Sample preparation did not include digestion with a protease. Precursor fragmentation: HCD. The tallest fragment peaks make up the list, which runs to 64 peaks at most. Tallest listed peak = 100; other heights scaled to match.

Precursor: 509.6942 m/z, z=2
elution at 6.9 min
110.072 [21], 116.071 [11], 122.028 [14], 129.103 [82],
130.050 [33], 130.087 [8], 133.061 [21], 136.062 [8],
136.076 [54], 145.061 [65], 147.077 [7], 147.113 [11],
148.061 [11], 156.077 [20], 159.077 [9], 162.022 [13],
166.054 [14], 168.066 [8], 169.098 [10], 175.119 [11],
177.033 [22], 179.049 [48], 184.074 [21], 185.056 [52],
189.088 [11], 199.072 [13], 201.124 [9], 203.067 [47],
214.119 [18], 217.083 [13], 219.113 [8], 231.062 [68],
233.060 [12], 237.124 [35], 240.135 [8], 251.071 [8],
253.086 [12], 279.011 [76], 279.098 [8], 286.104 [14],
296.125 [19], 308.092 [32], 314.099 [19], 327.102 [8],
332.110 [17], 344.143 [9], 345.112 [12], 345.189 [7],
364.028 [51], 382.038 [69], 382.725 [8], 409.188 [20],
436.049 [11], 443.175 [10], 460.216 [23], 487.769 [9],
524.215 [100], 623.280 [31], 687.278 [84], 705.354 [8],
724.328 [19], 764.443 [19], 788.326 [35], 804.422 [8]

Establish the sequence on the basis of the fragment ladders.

Taking the precursor at m/z 509.6942 with its charge of 2+, we get a neutral mass of 1017.374 Da.

y fragments, read from the C-terminus, starting with one water and one proton (19.018):
y1 166.054: +147.036 = M(+15.99)
y2 253.086: +87.032 = S
y3 409.188: +156.102 = R
y4 524.215: +115.027 = D
y5 687.278: +163.063 = Y
y6 788.326: +101.048 = T
Last y ion to whole peptide (MH+): 230.06 = possibly D + D

b series | from N-terminus | start H+ (1.007):
b2 231.062: +230.055 = possibly D + D
b3 332.110: +101.048 = T

What the steps support is {230.055}TYDRSM[Oxidation]; they leave the rest open.

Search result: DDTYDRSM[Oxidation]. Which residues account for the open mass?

230.055: DD, 230.054 by calculation
Calculated mass 1017.371 Da; observed 1017.374 Da.

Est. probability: 99%
Peak assignments:
ion	m/z
immonium Y	136.076
y1	166.054
y2-CH4SO	189.088
a2	203.067
b2	231.062
y2	253.086
b3-H2O	314.099
b3	332.110
y5++	344.143
y3-CH4SO	345.189
y3	409.188
y7-H2O++	443.175
y4-CH4SO	460.216
y4	524.215
y5-CH4SO	623.280
y5	687.278
y6-CH4SO	724.328
y6	788.326